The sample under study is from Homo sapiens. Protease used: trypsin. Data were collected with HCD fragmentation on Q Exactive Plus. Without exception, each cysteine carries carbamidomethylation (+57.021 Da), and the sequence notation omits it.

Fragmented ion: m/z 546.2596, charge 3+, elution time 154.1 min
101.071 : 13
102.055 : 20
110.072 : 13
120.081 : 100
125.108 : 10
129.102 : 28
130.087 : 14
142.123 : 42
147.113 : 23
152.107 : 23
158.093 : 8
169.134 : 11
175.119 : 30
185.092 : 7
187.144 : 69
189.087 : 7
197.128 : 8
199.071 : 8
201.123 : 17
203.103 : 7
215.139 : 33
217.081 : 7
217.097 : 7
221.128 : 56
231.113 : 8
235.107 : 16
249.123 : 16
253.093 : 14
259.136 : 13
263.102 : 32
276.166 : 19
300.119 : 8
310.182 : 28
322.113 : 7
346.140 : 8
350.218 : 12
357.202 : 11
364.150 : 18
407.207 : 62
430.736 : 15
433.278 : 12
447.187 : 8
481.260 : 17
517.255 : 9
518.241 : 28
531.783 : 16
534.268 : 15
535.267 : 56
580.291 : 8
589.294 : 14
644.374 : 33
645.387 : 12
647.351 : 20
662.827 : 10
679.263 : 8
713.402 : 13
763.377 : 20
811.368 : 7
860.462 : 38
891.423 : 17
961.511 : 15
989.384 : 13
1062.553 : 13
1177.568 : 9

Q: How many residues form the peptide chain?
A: Length: 14 residues.

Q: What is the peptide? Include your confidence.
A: LTFDTTFS(+79.97)PNTGKK
Probability: 99%

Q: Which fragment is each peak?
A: y1+ (147.113) | y4+ (433.278) | y6+ (644.374) | y7+ (811.368) | b2+ (215.139) | y1-H2O+ (129.102) | y1-NH3+ (130.087) | y7-H3PO4+ (713.402) | y7-H3PO4++ (357.202) | y8-H3PO4+ (860.462) | y8-H3PO4++ (430.736) | y9-H3PO4+ (961.511) | y9-H3PO4++ (481.260) | y10-H3PO4+ (1062.553) | y10-H3PO4++ (531.783) | y11-H3PO4++ (589.294) | y12-H3PO4++ (662.827) | b2-H2O+ (197.128) | a2+ (187.144) | internal-TFD-H2O (346.140) | internal-TFD (364.150) | Imm-F (120.081)

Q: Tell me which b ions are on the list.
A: b2.

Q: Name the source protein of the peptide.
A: Non-selective voltage-gated ion channel VDAC2 (VDAC2, P45880), residues 108 to 121.

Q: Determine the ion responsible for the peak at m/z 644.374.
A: Peak m/z 644.374 -> y6+: the last 6 residues (PNTGKK), charge 1+.

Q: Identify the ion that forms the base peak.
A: m/z 120.081 is Imm-F: the immonium ion of phenylalanine.